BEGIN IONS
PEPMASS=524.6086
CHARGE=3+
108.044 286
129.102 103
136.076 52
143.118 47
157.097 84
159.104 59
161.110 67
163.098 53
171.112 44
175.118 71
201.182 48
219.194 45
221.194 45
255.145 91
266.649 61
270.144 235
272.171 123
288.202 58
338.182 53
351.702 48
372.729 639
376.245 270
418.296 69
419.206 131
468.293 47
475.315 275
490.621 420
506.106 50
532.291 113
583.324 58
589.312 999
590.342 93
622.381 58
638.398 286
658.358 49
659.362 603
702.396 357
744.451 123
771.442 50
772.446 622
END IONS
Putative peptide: (+304.21)-AVDS(+79.97)LLGIM(+15.99)PR (prob. 0.99)
Modified residues: an iTRAQ 8-plex tag on the N-terminus, phosphorylation on S4 and oxidation on M9
Formula: C58[13C]7H115N17[15N]O22PS
Cleavages seen: 9 of 10
Order not fixed by the main ion series: S4-L5
Ions assigned:
- internal-LG-CO, 143.118
- internal-LG, 171.112
- y1, 175.118
- y2-NH3, 255.145
- y4++, 266.649
- y2, 272.171
- y6++, 351.702
- b1, 376.245
- y3, 419.206
- y4-CH4SO, 468.293
- b2, 475.315
- y4, 532.291
- y5, 589.312
- b3, 590.342
- y6-CH4SO, 638.398
- b4-H3PO4, 659.362
- y6, 702.396
- b5-H3PO4, 772.446

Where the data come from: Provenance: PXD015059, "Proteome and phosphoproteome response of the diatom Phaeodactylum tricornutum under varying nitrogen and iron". Sample from Phaeodactylum tricornutum. Acquisition was done on LTQ Orbitrap Velos.